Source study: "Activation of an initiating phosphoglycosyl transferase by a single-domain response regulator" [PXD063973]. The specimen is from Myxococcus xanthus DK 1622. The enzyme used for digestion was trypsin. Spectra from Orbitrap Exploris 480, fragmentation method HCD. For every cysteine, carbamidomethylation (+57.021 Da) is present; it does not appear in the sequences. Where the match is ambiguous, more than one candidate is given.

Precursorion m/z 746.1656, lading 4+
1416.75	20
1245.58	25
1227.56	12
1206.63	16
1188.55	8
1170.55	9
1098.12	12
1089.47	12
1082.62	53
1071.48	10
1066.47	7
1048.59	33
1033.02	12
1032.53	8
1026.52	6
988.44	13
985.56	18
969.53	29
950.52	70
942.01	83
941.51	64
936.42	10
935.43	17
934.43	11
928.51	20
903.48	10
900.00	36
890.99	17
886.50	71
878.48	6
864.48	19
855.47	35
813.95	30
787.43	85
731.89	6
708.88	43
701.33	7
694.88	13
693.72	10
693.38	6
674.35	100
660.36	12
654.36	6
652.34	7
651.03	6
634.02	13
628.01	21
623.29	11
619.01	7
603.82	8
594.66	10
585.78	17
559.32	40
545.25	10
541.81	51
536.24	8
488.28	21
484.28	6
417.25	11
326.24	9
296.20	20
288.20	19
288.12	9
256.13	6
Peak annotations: 288.20 -> y2 +IR | 417.25 -> y3 +E | 488.28 -> y4 +A | 559.32 -> y5 +A | 674.35 -> y6 +D | 787.43 -> y7 +L | 886.50 -> y8 +V | 985.56 -> y9 +V | 1082.62 -> y10 +P | 541.81 -> y10^2+ | 1206.63 -> b12 | 603.82 -> b12^2+ | 652.34 -> b13^2+ +P | 1416.75 -> b14 +I | 708.88 -> b14^2+ | 813.95 -> b16^2+ +PI | 864.48 -> b17^2+ +T | 900.00 -> b18^2+ +A | 950.52 -> b19^2+ +T | 634.02 -> b19^3+ | 1098.12 -> b22^2+ +PVV | 484.28 -> y9-18^2+ | 855.47 -> b17-18^2+ | 890.99 -> b18-18^2+ | 941.51 -> b19-18^2+ | 942.01 -> b19-17^2+ | 296.20 -> internal PVV
Rank 1: GLAVTRPDGTTHPIPITATPVVLDAAEIR
Confidence: confident, 99%
PTMs: none
Precursor error: -0.4 ppm
Matched intensity: 69%
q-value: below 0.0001
Protein: Carboxylate--amine ligase (MXAN_2939, Q1D874)
Position in protein: 27-55
Protein's organism: Myxococcus xanthus